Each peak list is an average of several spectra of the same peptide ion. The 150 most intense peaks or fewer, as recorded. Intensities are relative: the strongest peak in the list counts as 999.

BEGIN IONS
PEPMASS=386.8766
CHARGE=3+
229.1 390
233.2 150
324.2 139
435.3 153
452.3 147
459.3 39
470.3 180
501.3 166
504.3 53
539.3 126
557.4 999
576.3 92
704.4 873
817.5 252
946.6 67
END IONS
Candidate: LVELFSEHGK - 99%
Formula: C53H83N13O16 | Explained intensity: 73% | Bond coverage: 5 of 9 | Residues whose order the peaks leave open: L1-V2, E7-K10
Fragment ions: b3-H2O or y3-NH3 324.2, y4-H2O 452.3, y4 470.3, y5-H2O 539.3, y5 557.4, y6 704.4, y7 817.5, y8 946.6

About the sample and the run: The biological material was derived from Zea mays. The peptide ions were fragmented by HCD. Low-resolution MS/MS; allow 0.5 m/z on fragment masses.